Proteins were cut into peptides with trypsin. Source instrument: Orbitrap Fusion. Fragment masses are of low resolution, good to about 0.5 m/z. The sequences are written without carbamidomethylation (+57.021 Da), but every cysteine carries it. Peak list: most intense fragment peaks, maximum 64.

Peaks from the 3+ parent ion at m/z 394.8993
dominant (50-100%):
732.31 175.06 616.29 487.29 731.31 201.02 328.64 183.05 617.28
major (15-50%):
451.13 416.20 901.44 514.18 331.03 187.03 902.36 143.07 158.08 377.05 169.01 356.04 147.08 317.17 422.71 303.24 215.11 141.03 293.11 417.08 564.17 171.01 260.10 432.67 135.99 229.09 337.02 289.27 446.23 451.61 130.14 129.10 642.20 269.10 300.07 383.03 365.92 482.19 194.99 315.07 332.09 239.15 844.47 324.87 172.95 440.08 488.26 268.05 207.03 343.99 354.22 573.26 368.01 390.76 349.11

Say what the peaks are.
175.06 y1, 303.24 y2, 416.20 y3, 487.29 y4, 616.29 y5, 731.31 y6, 844.47 y7, 422.71 y7 2+, 901.44 y8, 451.13 y8 2+, 169.01 b2, 349.11 b7 2+, 141.03 a2, 488.26 y4 M+1

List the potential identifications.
{"APLGLDEAIKR": "almost certain"}

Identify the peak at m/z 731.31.
The peak at m/z 731.31 is assigned to y6, which represents the last 6 residues (DEAIKR), charge 1+.

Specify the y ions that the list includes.
y1, y2, y3, y4, y5, y6, y7 and y8.

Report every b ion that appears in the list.
b2 and b7.

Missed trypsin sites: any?
After K10; 1 in total.